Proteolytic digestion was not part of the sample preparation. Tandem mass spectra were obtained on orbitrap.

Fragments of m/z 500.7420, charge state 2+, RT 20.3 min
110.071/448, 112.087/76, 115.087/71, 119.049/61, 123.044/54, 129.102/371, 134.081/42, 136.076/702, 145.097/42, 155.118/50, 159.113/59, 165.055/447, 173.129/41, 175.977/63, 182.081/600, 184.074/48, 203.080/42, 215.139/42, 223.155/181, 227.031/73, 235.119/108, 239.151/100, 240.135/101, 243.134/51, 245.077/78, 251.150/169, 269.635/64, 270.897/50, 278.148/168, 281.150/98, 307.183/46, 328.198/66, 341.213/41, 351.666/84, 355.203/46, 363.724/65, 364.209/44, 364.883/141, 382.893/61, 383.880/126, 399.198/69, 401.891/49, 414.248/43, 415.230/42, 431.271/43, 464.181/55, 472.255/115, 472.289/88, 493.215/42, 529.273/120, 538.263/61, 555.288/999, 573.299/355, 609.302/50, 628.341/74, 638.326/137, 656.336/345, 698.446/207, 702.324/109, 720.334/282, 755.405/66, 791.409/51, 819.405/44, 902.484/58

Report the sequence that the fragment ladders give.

The 2+ precursor at m/z 500.7420 corresponds to a neutral mass of 999.469 Da.

b ladder from the N-terminus, baseline proton = 1.007:
b(n) 328.198: +327.191 = a gap, not read here
b(n) 415.230: +87.032 = S
b(n) 472.255: +57.025 = G
b(n) 573.299: +101.044 = T
b(n) 720.334: +147.035 = M(+15.99)
b(n) 819.405: +99.071 = V
Final b -> MH+ less water: 163.06 = Y

Partial sequence: (327.191 Da)SGTM(+15.99)VY.

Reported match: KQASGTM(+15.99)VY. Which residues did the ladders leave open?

KQA weighs 327.191, for the gap of 327.191.
Calculated mass 999.470 Da; observed 999.469 Da.

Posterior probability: 99%
Fragment ions: 136.08 is imm(Y) | 182.08 is y1 | 239.15 is b2-H2O | 240.14 is b2-NH3 | 278.15 is b6-H2O++ | 281.15 is y2 | 328.20 is b3 | 351.67 is b7-H2O++ | 415.23 is b4 | 472.26 is b5 | 555.29 is b6-H2O | 573.30 is b6 | 656.34 is b7-CH4SO | 702.32 is b7-H2O | 720.33 is b7 | 755.41 is b8-CH4SO | 791.41 is a8 | 819.41 is b8